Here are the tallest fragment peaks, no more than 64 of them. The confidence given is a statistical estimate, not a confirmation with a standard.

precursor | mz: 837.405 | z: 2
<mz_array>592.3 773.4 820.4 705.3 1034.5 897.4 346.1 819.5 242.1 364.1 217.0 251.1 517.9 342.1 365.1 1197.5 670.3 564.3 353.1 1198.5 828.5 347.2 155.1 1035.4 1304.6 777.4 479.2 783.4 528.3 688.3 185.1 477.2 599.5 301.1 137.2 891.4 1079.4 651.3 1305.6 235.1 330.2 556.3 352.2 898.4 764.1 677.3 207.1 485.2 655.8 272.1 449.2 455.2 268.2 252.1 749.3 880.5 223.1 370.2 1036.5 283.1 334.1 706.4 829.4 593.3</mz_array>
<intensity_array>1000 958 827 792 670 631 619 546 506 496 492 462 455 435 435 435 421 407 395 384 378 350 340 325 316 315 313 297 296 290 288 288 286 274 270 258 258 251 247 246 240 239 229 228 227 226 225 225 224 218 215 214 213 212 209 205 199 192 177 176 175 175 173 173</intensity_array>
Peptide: FSEIYHNINADQSK[Label:13C(6)15N(2)]
Confidence: 99%
Chemical formula: C67[13C]6H108N18[15N]2O25
Monoisotopic mass: 1672.7936 Da
Matched intensity: 48%
Bond coverage: 13 of 13
Source protein: Aryl hydrocarbon receptor nuclear translocator (ARNT, P27540)
Neutral mass: 1672.795 Da
Order not shown by the fragments: none
Assignments: y1 155.1 | y2 242.1 | y3 370.2 | y4 485.2 | y5 556.3 | y6 670.3 | y7 783.4 | y8 897.4 | y9 1034.5 | y9++ 517.9 | y10 1197.5 | y10++ 599.5 | y11++ 655.8 | y13++ 764.1 | b2 235.1 | b3 364.1 | b4 477.2 | b6 777.4 | b7 891.4 | b11 1304.6 | y3-H2O 352.2 | b2-H2O 217.0 | b3-H2O 346.1 | a2 207.1 | a6 749.3 | y8++ or a4 449.2 | precursor-H2O++ 828.5 | y8 iso1 898.4 | y9 iso1 1035.4 | y10 iso1 1198.5 | b11 iso1 1305.6

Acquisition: The origin of the sample is Homo sapiens. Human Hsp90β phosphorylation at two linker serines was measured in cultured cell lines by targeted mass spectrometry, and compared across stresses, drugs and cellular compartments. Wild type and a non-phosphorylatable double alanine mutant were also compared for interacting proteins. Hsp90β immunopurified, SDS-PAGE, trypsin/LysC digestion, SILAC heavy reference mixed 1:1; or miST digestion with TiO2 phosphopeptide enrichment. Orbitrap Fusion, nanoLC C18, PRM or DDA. The instrument used was Orbitrap Fusion. Low-resolution MS/MS; allow 0.5 m/z on fragment masses.